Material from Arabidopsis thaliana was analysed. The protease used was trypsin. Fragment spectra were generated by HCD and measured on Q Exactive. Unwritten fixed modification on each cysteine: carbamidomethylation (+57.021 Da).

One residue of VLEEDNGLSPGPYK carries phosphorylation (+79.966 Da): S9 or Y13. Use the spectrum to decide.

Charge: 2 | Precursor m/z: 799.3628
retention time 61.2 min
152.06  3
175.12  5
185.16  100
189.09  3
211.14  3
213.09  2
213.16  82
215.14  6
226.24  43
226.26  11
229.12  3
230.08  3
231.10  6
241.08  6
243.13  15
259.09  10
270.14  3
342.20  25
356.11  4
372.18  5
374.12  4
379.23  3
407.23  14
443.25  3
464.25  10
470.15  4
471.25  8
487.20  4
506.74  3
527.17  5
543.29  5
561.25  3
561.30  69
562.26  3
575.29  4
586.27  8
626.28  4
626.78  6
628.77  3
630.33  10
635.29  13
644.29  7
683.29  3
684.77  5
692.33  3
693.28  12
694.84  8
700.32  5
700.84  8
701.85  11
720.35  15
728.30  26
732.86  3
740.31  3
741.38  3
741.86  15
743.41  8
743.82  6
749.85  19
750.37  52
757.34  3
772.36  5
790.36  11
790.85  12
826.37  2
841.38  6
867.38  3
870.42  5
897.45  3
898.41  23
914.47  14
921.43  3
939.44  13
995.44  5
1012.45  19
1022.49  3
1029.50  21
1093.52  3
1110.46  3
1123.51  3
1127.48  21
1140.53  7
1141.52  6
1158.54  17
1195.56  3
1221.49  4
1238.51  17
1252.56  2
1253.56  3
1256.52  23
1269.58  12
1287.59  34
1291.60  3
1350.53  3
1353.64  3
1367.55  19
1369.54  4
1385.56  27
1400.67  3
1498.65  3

Site: S9. Peptide: VLEEDNGLS[Phospho]PGPYK. The ion evidence from y3 at 407.23, y4 at 464.25 and y5 at 561.30 matches a modified S9 and not a modification on Y13.

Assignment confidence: 99%
Peak assignments:
185.16  a2
213.16  b2
561.30  y5
750.37  precursor-H3PO4(2+)
1287.59  y12-H3PO4
1385.56  y12
728.30  y6
342.20  b3
1256.52  y11
898.41  y8
1029.50  y10-H3PO4
1127.48  y10
1367.55  y12-H2O
1012.45  y9
1238.51  y11-H2O
1158.54  y11-H3PO4
243.13  internal LE
407.23  y3
914.47  y9-H3PO4
939.44  b9-H3PO4
790.85  precursor-NH3(2+)
693.28  y12(2+)
790.36  precursor-H2O(2+)
259.09  internal EE
630.33  y6-H3PO4
464.25  y4
471.25  b4
586.27  b5
700.84  y13-H3PO4(2+)
743.41  y7-H3PO4
644.29  y12-H3PO4(2+)
231.10  internal EE-CO
215.14  internal LE-CO
241.08  internal EE-H2O
841.38  y7
700.32  b6
372.18  internal LEE
684.77  y12-NH3(2+)
870.42  b8
374.12  internal EED
487.20  internal LEED
356.11  internal EED-H2O
740.31  b7-NH3
1400.67  y13-H3PO4
1110.46  y10-NH3
1498.65  y13
683.29  b6-NH3
230.08  internal DN
1353.64  b13-H3PO4
443.25  a4
628.77  y11(2+)
757.34  b7
1093.52  b11-H3PO4